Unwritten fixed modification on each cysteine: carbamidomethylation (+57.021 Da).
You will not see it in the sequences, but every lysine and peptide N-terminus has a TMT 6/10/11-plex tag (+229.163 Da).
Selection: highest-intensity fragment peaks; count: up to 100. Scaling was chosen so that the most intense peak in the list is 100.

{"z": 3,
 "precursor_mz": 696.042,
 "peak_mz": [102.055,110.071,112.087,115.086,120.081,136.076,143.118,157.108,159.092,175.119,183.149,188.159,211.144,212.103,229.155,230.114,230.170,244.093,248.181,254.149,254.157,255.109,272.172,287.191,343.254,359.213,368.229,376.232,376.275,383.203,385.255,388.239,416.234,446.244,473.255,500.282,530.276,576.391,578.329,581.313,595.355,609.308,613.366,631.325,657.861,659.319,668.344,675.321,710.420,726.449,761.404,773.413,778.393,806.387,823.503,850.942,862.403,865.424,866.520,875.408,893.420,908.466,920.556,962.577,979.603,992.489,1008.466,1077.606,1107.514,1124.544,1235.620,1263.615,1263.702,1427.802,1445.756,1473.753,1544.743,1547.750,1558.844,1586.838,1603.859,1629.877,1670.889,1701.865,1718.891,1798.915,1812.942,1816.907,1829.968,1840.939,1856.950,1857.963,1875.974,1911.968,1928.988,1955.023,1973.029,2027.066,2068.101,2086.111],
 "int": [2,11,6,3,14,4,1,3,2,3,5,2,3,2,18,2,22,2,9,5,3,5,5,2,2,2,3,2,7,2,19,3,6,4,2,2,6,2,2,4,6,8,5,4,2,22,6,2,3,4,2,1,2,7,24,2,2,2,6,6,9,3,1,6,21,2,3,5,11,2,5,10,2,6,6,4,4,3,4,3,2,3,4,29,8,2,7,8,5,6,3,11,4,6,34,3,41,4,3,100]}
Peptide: GEGGEFSVDRPIIDRPI
ID confidence: secure, 99%
Mods: only the fixed ones
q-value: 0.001
From protein: SERPINE1 mRNA-binding protein 1 (SERBP1, Q8NC51)
Position in protein: 146-162
Peak identities:
| m/z | ion |
|---|---|
| 229.16 | y2 |
| 385.26 | y3 |
| 500.28 | y4 |
| 613.37 | y5 |
| 726.45 | y6 |
| 823.50 | y7 |
| 979.60 | y8 |
| 1427.80 | y12 |
| 1670.89 | y15 |
| 287.19 | b1 |
| 416.23 | b2 |
| 473.26 | b3 |
| 530.28 | b4 |
| 659.32 | b5 |
| 806.39 | b6 |
| 893.42 | b7 |
| 992.49 | b8 |
| 1107.51 | b9 |
| 1263.62 | b10 |
| 1473.75 | b12 |
| 1586.84 | b13 |
| 1701.87 | b14 |
| 1857.96 | b15 |
| 1955.02 | b16 |
| 211.14 | y2-H2O |
| 368.23 | y3-NH3 |
| 595.36 | y5-H2O |
| 962.58 | y8-NH3 |
| 1077.61 | y9-NH3 |
| 1263.70 | y11-NH3 |
| 875.41 | b7-H2O |
| 1840.94 | b15-NH3 |
| 388.24 | a2 |
| 631.33 | a5 |
| 778.39 | a6 |
| 865.42 | a7 |
| 1235.62 | a10 |
| 1445.76 | a12 |
| 1558.84 | a13 |
| 1829.97 | a15 |
| 2086.11 | p |
| 244.09 | internal-EGG |
| 102.06 | imm E |
| 112.09 | imm R-NH3 |
| 120.08 | imm F |
| 230.17 | intact tag |

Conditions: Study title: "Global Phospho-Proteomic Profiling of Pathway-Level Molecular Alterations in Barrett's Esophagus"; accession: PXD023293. Sample organism: Homo sapiens. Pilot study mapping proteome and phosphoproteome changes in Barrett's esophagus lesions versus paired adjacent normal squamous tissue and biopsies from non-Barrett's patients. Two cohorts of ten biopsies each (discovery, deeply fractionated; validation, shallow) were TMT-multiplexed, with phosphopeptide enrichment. Experimental condition: material: esophageal biopsy; multiplexed: Barrett's esophagus, paired adjacent normal and non-Barrett's control biopsies. Protease for the digest: trypsin. The instrument in this experiment was Q Exactive HF-X. Note that fragments of known charge are reported as if singly charged.